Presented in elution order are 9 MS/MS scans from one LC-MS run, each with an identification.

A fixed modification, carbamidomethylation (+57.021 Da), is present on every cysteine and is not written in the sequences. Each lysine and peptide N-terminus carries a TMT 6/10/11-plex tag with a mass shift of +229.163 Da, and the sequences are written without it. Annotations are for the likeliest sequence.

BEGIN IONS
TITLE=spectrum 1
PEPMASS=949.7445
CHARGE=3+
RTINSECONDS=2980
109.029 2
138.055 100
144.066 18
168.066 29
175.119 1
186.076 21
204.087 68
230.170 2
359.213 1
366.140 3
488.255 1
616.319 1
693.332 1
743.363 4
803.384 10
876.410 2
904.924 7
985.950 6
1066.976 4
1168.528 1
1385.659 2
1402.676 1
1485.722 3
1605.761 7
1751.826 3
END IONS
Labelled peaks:
y1 +R 175.12
b1 +E 359.21
b2 +E 488.26
b3 +Q 616.32
oxonium HexNAc fragment 138.06
oxonium HexNAc fragment 144.07
oxonium HexNAc-2H2O 168.07
oxonium HexNAc-H2O 186.08
oxonium HexNAc 204.09
oxonium HexHexNAc 366.14
Y1^2+ 803.38
Y1+Fuc^2+ 876.41
Y2^2+ 904.92
Y3^2+ 985.95
Y4^2+ 1066.98
Y0 1402.68
Y1 1605.76
Y1+Fuc 1751.83
intact tag 230.17
Ranking: {"EEQFN(HexNAc4Hex3Fuc1)STYR": "90%"}
Modifications: an N-glycan of composition HexNAc4Hex3Fuc1 on N5; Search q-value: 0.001; Order not fixed by the main ion series: F4-Y8

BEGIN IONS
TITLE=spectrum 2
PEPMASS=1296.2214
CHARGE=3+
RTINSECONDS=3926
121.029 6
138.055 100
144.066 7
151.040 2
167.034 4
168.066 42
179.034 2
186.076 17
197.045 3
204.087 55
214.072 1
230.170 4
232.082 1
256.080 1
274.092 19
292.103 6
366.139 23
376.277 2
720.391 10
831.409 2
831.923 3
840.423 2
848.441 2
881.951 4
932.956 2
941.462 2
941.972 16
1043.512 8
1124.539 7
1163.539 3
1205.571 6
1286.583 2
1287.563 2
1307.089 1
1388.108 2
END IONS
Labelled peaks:
y1 +K 376.28
y4 +PSC 720.39
y5 +Q 848.44
y5-NH3 831.41
b10-H2O 1286.58
b10-NH3 1287.56
oxonium HexNAc fragment 138.06
oxonium HexNAc fragment 144.07
oxonium HexNAc-2H2O 168.07
oxonium HexNAc-H2O 186.08
oxonium HexNAc 204.09
oxonium NeuAc-H2O 274.09
oxonium NeuAc 292.10
oxonium HexHexNAc 366.14
Y0^2+ 840.42
Y1^2+ 941.97
Y2^2+ 1043.51
Y3^2+ 1124.54
Y4^2+ 1205.57
intact tag 230.17
Ranking: {"SGN(HexNAc4Hex5NeuAc2)WSAQPSCK as its M+2 isotope": "90%"}
Modifications: an N-glycan of composition HexNAc4Hex5NeuAc2 on N3; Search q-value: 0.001; Order not fixed by the main ion series: S1-A6, P8-C10

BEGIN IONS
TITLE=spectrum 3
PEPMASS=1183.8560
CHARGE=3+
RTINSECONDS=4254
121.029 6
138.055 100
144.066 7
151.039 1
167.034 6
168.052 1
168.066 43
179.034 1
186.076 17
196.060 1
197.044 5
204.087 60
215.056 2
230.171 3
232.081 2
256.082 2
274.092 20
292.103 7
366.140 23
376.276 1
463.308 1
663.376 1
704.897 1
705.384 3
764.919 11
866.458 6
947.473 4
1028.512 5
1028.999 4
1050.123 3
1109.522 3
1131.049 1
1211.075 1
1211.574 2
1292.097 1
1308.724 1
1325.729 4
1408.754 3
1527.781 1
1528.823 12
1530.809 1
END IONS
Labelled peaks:
y1 +K 376.28
y2 +S 463.31
b4 705.38
oxonium HexNAc fragment 138.06
oxonium HexNAc fragment 144.07
oxonium HexNAc-2H2O 168.07
oxonium HexNAc-H2O 186.08
oxonium HexNAc 204.09
oxonium HexHexNAc 366.14
Y0^2+ 663.38
Y1^2+ 764.92
Y2^2+ 866.46
Y3^2+ 947.47
Y4^2+ 1028.51
Y5^2+ 1109.52
Y0 1325.73
Y1 1528.82
intact tag 230.17
Ranking: {"DFVNASSK with an N-glycan of about 2223 Da, composition not settled, taking the precursor as the M+1 isotope peak": "90%"}

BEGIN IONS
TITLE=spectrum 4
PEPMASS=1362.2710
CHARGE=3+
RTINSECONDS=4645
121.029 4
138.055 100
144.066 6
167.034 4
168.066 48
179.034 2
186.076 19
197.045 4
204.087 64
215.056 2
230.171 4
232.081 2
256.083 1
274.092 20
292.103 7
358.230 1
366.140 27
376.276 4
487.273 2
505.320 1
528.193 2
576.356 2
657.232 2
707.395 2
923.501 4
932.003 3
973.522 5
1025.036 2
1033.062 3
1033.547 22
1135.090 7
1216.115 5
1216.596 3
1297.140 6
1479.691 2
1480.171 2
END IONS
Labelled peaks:
y1 +K 376.28
y2 +E 505.32
y3 +A 576.36
y4 +M 707.40
b1 +Q 358.23
b2 +E 487.27
oxonium HexNAc fragment 138.06
oxonium HexNAc fragment 144.07
oxonium HexNAc-2H2O 168.07
oxonium HexNAc-H2O 186.08
oxonium HexNAc 204.09
oxonium NeuAc-H2O 274.09
oxonium NeuAc 292.10
oxonium HexHexNAc 366.14
oxonium Hex2HexNAc 528.19
oxonium HexHexNAcNeuAc 657.23
Y0^2+ 932.00
Y1^2+ 1033.55
Y2^2+ 1135.09
Y3^2+ 1216.12
Y4^2+ 1297.14
intact tag 230.17
Ranking: {"QELNNSLQMAEK with an N-glycan of about 2222 Da, composition not settled": "90%"}

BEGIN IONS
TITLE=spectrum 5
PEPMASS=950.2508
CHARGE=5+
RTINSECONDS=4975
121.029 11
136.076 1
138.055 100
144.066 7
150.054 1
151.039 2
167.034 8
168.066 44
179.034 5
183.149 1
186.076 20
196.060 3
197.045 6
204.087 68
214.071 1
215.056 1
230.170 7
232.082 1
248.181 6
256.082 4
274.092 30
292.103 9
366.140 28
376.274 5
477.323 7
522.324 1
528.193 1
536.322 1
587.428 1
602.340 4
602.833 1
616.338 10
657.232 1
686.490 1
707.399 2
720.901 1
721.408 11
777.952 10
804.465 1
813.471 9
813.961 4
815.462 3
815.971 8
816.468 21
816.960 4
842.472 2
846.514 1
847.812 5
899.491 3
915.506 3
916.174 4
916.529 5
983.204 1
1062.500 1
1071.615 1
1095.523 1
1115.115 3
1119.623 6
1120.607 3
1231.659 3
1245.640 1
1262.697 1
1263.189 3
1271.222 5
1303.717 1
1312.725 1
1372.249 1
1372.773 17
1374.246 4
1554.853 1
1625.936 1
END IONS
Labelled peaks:
y1 +K 376.27
y2 +T 477.32
y6 916.53
b1 +K 587.43
b2 +V 686.49
b3 +C 846.51
b5^2+ +PQ 536.32
b6 +C 1231.66
b6^2+ 616.34
b8^2+ +PL 721.41
b9^2+ +L 777.95
b10 +A 1625.94
b10^2+ 813.47
y6-NH3 899.49
b10-H2O^2+ 804.47
oxonium HexNAc fragment 138.06
oxonium HexNAc fragment 144.07
oxonium HexNAc-2H2O 168.07
oxonium HexNAc-H2O 186.08
oxonium HexNAc 204.09
oxonium NeuAc-H2O 274.09
oxonium NeuAc 292.10
oxonium HexHexNAc 366.14
oxonium Hex2HexNAc 528.19
oxonium HexHexNAcNeuAc 657.23
Y0^3+ 847.81
Y1^3+ 915.51
Y2^3+ 983.20
Y0^2+ 1271.22
Y1^2+ 1372.77
intact tag 230.17
Ranking: {"KVCPQCPLLAPLN(HexNAc4Hex5NeuAc2)DTK as its M+1 isotope": "90%"}
Modifications: an N-glycan of composition HexNAc4Hex5NeuAc2 on N13; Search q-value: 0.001; Order not fixed by the main ion series: P4-Q5, P7-L8, P11-D14

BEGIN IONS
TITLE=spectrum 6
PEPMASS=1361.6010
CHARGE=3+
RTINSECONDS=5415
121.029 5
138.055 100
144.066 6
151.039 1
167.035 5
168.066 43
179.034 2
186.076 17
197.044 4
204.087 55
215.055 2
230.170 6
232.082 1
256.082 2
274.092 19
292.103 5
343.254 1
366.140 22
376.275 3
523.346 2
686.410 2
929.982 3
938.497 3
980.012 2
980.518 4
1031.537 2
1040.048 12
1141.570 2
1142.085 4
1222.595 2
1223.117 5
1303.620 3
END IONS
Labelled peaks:
y1 +K 376.28
y2 +F 523.35
y3 +Y 686.41
b1 +L 343.25
oxonium HexNAc fragment 138.06
oxonium HexNAc fragment 144.07
oxonium HexNAc-2H2O 168.07
oxonium HexNAc-H2O 186.08
oxonium HexNAc 204.09
oxonium NeuAc-H2O 274.09
oxonium NeuAc 292.10
oxonium HexHexNAc 366.14
Y0^2+ 938.50
Y1^2+ 1040.05
Y2^2+ 1141.57
Y3^2+ 1222.60
Y4^2+ 1303.62
intact tag 230.17
Ranking: {"LNAENN(HexNAc4Hex5NeuAc2)GTFYFK as its M+2 isotope": "90%"}
Modifications: an N-glycan of composition HexNAc4Hex5NeuAc2 on N6; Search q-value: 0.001; Order not fixed by the main ion series: N2-F9

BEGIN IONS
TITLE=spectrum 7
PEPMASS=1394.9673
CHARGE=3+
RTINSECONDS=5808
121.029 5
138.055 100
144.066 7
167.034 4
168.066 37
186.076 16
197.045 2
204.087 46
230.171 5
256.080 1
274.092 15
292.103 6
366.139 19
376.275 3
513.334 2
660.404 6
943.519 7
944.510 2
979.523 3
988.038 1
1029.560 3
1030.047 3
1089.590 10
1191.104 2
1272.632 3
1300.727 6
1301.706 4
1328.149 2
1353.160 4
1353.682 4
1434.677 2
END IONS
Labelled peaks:
y1 +K 376.28
y2 +H 513.33
y3 +F 660.40
y6 +PAD 943.52
y9 +PLF 1300.73
oxonium HexNAc fragment 138.06
oxonium HexNAc fragment 144.07
oxonium HexNAc-2H2O 168.07
oxonium HexNAc-H2O 186.08
oxonium HexNAc 204.09
oxonium NeuAc-H2O 274.09
oxonium NeuAc 292.10
oxonium HexHexNAc 366.14
Y0^2+ 988.04
Y1^2+ 1089.59
intact tag 230.17
Ranking: {"NLSMPLFPADFHK, glycosylated (about 2206 Da of glycan, composition uncertain), taking the precursor as the M+2 isotope peak": "90%"}

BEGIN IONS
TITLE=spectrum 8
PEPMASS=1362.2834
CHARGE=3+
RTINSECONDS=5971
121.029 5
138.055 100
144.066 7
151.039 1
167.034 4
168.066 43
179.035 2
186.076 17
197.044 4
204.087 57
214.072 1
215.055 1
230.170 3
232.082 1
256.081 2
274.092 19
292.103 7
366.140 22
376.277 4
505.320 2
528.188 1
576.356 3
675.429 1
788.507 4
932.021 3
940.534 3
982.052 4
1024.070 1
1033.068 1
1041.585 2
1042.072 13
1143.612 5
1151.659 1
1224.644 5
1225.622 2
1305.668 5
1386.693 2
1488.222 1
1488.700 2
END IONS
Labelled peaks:
y1 +K 376.28
y2 +E 505.32
y3 +A 576.36
y4 +V 675.43
y5 +L 788.51
y8 +FTD 1151.66
oxonium HexNAc fragment 138.06
oxonium HexNAc fragment 144.07
oxonium HexNAc-2H2O 168.07
oxonium HexNAc-H2O 186.08
oxonium HexNAc 204.09
oxonium NeuAc-H2O 274.09
oxonium NeuAc 292.10
oxonium HexHexNAc 366.14
oxonium Hex2HexNAc 528.19
Y0^2+ 940.53
Y1^2+ 1042.07
Y2^2+ 1143.61
Y3^2+ 1224.64
Y4^2+ 1305.67
Y5^2+ 1386.69
intact tag 230.17
Ranking: {"GN(HexNAc4Hex5NeuAc2)QSLFTDLVAEK": "90%"}
Modifications: an N-glycan of composition HexNAc4Hex5NeuAc2 on N2; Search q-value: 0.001; Order not fixed by the main ion series: G1-L5, F6-D8

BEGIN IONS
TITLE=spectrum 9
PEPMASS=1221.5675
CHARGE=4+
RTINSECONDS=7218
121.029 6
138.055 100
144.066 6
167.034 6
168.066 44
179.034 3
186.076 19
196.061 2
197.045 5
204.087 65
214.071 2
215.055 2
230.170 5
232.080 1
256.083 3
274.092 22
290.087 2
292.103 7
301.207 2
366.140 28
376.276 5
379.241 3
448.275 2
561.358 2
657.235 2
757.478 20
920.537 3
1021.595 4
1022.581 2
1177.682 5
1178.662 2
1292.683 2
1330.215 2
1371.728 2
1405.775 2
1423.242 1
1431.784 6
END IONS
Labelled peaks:
y1 +K 376.28
y5 757.48
y5^2+ 379.24
y6 +Y 920.54
y7 +T 1021.60
y9 +GV 1177.68
y10 +D 1292.68
y11 +I 1405.78
b1 +A 301.21
b2 +F 448.28
b3 +I 561.36
oxonium HexNAc fragment 138.06
oxonium HexNAc fragment 144.07
oxonium HexNAc-2H2O 168.07
oxonium HexNAc-H2O 186.08
oxonium HexNAc 204.09
oxonium HexHexNAc 366.14
Y0^2+ 1330.22
Y1^2+ 1431.78
intact tag 230.17
Ranking: {"AFITNFSMIIDGVTYPGNIK with an N-glycan of about 2223 Da, composition not settled, taking the precursor as the M+1 isotope peak": "90%"}

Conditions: organism=Felis catus. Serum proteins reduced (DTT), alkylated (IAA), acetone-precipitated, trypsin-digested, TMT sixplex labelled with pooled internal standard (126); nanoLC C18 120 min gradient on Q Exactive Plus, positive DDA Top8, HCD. Sample conditions: material: serum. Digestion of the proteins employed trypsin.